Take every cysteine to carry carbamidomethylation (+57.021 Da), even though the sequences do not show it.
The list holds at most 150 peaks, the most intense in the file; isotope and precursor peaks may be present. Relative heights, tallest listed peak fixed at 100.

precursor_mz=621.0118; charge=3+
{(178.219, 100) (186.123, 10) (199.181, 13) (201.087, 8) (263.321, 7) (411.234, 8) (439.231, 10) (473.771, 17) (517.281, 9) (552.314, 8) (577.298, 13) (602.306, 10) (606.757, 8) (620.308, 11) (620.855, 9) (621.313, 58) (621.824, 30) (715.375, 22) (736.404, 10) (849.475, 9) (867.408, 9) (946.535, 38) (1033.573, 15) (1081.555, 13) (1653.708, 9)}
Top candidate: IPGGNIYISPLK[+114.0429]SPYK (fairly confident, 85%)
Mods: a diglycine remnant of ubiquitin on K12; Chemical formula: C87H137N21O24; Theoretical neutral mass: 1860.0145 Da; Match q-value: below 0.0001; Taxon: Homo sapiens; Precursor neutral mass: 1860.014 Da
Annotation:
y5: 736.404
y6 +L: 849.475
y7 +P: 946.535
y7 2+: 473.771
y8 +S: 1033.573
y8 2+: 517.281
b5: 439.231
b6 +I: 552.314
b7 +Y: 715.375
a5: 411.234

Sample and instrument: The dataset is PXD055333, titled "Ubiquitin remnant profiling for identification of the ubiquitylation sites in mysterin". Sample organism: Homo sapiens. Conditions of this sample: strain: HEK293T; material: cells; genotype: mysterin RING finger mutant (H4014N) overexpression; extract: K-ε-GG ubiquitin remnant peptide enrichment. The digesting enzyme was trypsin. Acquisition: HCD on Orbitrap Fusion Lumos.